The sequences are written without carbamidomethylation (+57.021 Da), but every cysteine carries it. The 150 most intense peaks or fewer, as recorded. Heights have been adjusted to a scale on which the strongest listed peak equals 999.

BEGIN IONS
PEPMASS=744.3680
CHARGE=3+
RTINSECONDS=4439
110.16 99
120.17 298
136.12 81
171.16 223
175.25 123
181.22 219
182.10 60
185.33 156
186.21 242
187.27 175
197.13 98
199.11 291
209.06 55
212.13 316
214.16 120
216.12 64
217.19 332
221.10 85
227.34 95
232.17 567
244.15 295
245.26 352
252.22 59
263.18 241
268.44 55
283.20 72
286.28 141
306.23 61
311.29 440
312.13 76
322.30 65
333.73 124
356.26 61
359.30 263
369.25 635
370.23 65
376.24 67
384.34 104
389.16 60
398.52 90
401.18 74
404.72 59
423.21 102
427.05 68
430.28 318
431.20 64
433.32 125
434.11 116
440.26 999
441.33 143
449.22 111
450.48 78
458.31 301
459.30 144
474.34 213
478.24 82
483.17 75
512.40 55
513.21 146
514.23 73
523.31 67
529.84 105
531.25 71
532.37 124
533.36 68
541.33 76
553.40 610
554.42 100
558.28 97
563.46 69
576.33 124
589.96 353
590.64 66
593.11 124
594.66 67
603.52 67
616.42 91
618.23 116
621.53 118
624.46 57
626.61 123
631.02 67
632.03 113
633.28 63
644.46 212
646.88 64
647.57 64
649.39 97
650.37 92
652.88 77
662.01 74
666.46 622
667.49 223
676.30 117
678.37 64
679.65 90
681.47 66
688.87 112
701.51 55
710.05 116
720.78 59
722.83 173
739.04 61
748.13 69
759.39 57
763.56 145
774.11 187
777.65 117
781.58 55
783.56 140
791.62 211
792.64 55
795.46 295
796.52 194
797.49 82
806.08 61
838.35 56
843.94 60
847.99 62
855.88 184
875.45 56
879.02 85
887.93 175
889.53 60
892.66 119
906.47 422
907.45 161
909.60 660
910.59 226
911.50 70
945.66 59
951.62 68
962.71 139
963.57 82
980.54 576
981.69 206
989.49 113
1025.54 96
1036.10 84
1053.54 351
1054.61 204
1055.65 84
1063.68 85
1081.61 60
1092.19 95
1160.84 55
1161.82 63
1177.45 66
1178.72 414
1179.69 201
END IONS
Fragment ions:
m/z 440.26: y4
m/z 909.60: y8
m/z 369.25: y3
m/z 666.46: y6
m/z 553.40: y5
m/z 980.54: y9
m/z 232.17: y2
m/z 311.29: b5^2
m/z 906.47: b8
m/z 1178.72: y11
m/z 589.96: y11^2
m/z 245.26: b2
m/z 1053.54: b9
m/z 217.19: a2
m/z 430.28: a4
m/z 458.31: b4
m/z 120.17: imm F
m/z 795.46: y7
m/z 359.30: b3
m/z 910.59: y8 isotope
m/z 667.49: y6 isotope
m/z 981.69: y9 isotope
m/z 1054.61: b9 isotope
m/z 1179.69: y11 isotope
m/z 796.52: y7 isotope
m/z 907.45: b8 isotope
m/z 185.33: y3^2
m/z 441.33: y4 isotope
m/z 783.56: b14^2
m/z 333.73: y6^2
m/z 175.25: y1
m/z 626.61: b11^2
m/z 214.16: y2-H2O
m/z 777.65: y14^2
m/z 710.05: b13-H2O^2
m/z 554.42: y5 isotope
m/z 110.16: imm H
m/z 649.39: y6-NH3
m/z 1025.54: a9
m/z 136.12: imm Y
m/z 541.33: y10^2
m/z 662.01: b12^2
m/z 370.23: y3 isotope
m/z 678.37: b6
m/z 806.08: y15^2
m/z 1081.61: y10
Ranked matches:
  FPNVYGIDM[Oxidation]PTANELIAHGR [99%]
Modifications: oxidation on M9 | Formula: C99H151N27O30S | Share of listed intensity explained: 54% | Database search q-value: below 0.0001 | Observed mass: 2230.082 Da

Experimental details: The sample: organism: Salmonella enterica serovar Typhimurium; material: cells; medium: M9CA medium with glucose. Protein digestion was performed with trypsin. Run on Orbitrap Fusion Lumos. The fragment scans are low resolution (about ±0.5 m/z).